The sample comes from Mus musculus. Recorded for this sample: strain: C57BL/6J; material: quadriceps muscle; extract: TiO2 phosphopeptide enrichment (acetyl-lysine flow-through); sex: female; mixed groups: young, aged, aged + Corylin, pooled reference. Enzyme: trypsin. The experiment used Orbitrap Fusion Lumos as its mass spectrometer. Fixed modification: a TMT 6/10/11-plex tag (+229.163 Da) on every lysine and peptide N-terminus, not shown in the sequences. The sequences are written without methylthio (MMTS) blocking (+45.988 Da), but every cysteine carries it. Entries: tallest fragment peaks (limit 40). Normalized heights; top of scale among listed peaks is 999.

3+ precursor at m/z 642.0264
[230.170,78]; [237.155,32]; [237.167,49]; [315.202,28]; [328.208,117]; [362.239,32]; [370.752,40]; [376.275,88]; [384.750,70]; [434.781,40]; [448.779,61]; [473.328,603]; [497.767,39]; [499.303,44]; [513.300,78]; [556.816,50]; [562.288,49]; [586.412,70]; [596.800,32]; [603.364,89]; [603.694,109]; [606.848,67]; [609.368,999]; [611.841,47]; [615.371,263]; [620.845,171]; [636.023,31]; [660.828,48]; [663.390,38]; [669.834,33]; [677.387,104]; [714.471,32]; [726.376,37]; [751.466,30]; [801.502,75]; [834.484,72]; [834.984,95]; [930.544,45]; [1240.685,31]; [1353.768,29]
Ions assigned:
ion	m/z
y1 +K	376.275
y2 +P	473.328
y2++	237.167
y3 +L	586.412
y4 +Q	714.471
y5 +S	801.502
y6 +E	930.544
b6++	497.767
b7++ +E	562.288
b9++ +SQ	669.834
b10++ +L	726.376
b4-H3PO4++	328.208
b5-H3PO4++	384.750
b6-H3PO4++	448.779
b7-H3PO4++	513.300
b8-H3PO4++	556.816
b8-H2O++	596.800
b9-H3PO4	1240.685
b9-H3PO4++	620.845
b9-H2O++	660.828
b10-H3PO4	1353.768
b10-H3PO4++	677.387
p-H3PO4+++	609.368
p-H2O+++	636.023
cleaved tag	230.170
Peptide: S(+79.97)RLSLQESQLPK
Confidence in the match: 95%
Other candidates: -
Modifications: phosphorylation on S1
Chemical formula: C75[13C]8H145N20[15N]2O27P
Theoretical neutral mass: 1923.0596 Da
Precursor mass error: -1.2 ppm
Bond coverage: 6 of 11
Protein: Pleckstrin homology domain-containing family A member 1 (Plekha1, Q8BUL6)
Organism: Mus musculus
Measured neutral mass: 1923.057 Da